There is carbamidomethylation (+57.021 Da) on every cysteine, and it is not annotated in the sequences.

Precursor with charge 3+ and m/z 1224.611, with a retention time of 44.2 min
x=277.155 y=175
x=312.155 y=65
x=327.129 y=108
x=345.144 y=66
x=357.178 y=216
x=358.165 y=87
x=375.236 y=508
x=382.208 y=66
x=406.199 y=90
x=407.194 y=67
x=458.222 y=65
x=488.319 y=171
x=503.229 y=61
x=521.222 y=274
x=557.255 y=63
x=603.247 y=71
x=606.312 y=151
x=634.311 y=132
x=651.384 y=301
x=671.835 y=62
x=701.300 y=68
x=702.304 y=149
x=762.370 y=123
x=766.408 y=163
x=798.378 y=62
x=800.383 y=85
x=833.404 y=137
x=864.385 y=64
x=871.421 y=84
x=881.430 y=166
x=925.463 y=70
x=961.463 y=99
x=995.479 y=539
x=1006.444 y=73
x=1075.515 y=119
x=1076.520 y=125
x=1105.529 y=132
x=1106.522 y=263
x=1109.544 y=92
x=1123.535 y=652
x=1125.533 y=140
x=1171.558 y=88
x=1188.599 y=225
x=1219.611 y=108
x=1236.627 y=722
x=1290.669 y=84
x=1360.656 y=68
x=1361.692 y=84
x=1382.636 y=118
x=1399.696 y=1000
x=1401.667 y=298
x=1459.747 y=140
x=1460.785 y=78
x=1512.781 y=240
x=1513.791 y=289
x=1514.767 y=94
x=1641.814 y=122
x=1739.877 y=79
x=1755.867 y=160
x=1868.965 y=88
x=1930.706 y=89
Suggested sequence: YLEDIQAQNITAVNETLNEIYLQNDDYISLR
Chance of being right: 0.99
Modified residues: none; Elemental formula: C161H251N41O57; Theoretical neutral mass: 3670.8003 Da; Intensity explained: 77%; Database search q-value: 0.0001; Measured neutral mass: 3670.811 Da
Ion assignments: 277.155 b2, 357.178 internal-DIQ, 358.165 internal-LED, 375.236 y3, 406.199 b3, 488.319 y4, 521.222 b4, 606.312 a5, 634.311 b5, 651.384 y5, 762.370 b6, 766.408 y6, 833.404 b7, 881.430 y7, 961.463 b8, 995.479 y8, 1075.515 b9, 1076.520 b9+i, 1105.529 y9-H2O, 1106.522 y9-NH3, 1123.535 y9, 1171.558 b10-NH3, 1188.599 b10, 1219.611 y10-NH3, 1236.627 y10, 1290.669 y22-NH3²⁺, 1360.656 b12, 1399.696 y11, 1459.747 b13, 1512.781 y12, 1513.791 y12+i, 1641.814 y13, 1755.867 y14, 1868.965 y15

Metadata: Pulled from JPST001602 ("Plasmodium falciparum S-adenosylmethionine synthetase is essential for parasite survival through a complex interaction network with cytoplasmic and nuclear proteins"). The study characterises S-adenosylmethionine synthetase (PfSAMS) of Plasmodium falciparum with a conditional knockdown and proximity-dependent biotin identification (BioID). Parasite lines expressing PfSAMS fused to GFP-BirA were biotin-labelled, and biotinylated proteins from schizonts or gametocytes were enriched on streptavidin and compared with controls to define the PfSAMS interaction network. The sample: organism: Plasmodium falciparum; strain: NF54; extract: streptavidin pull-down of biotinylated proteins; method: nanoLC-MS/MS Orbitrap Exploris 480 DDA positive mode. The proteins underwent trypsin digestion. Which fragmentation method? HCD.